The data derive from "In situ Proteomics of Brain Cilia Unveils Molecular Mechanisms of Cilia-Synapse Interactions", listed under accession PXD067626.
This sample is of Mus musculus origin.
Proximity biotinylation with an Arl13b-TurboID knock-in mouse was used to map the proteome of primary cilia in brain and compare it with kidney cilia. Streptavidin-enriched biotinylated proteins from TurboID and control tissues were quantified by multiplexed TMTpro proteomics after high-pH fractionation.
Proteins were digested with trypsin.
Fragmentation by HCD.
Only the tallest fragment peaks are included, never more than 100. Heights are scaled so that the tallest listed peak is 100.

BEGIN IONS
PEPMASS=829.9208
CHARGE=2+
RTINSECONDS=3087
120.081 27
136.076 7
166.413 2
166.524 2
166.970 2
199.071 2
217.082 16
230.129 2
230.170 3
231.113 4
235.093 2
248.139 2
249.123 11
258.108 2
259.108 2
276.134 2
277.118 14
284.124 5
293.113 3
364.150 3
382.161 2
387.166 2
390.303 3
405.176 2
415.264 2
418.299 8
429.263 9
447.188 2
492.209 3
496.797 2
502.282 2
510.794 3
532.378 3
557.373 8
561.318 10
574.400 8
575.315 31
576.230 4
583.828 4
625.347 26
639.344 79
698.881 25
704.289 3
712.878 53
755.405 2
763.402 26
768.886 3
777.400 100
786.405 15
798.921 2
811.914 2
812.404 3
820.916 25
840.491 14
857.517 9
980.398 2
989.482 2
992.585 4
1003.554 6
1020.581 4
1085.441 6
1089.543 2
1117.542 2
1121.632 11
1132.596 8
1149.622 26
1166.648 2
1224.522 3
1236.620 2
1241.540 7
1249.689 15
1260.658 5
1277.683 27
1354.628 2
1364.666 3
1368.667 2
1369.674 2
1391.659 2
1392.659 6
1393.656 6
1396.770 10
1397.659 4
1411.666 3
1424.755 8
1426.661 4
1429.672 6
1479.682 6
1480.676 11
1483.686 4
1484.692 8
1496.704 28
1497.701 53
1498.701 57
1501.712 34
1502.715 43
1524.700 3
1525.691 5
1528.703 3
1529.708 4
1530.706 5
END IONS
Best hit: [TMTpro]-IRPGEYEQFES
Confidence: very strong, 99%
Modified residues: a TMTpro tag on the N-terminus | Precursor error: -0.1 ppm | Bond coverage: 8 of 10 | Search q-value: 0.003 | From protein: Band 4.1-like protein 1 (Epb41l1, Q9Z2H5) | Residues: 338-348 | Organism: Mus musculus | Termini: one end was not made by the enzyme
Assigned peaks: b10++ 777.400 | b8++ 639.344 | b9++ 712.878 | b7++ 575.315 | b8 1277.683 | immonium F 120.081 | b7 1149.622 | precursor-H2O++ 820.916 | y2-H2O 217.082 | a8 1249.689 | internal FE 277.118 | b5-NH3 840.491 | a7 1121.632 | internal FE-CO 249.123 | b5++ 429.263 | b5 857.517 | b2 574.400 | b7-NH3 1132.596 | b9 1424.755 | b2-NH3 557.373 | b1 418.299 | immonium Y 136.076 | y10 1241.540 | y9 1085.441 | b6-NH3 1003.554 | b8-NH3 1260.658 | internal PGE 284.124 | b6 1020.581 | internal PGEYE 576.230 | a6 992.585 | internal PGEYEQ 704.289 | b10-NH3++ 768.886 | internal EY 293.113 | y4-H2O 492.209 | b6++ 510.794 | a1 390.303 | y10-NH3 1224.522 | y3-H2O 364.150 | internal QF-CO 248.139 | internal EQF-H2O 387.166 | internal QF 276.134 | internal EQF 405.176 | internal EQ 258.108 | y2 235.093 | b6-NH3++ 502.282 | y3 382.161 | internal FE-H2O 259.108 | internal PGEY 447.188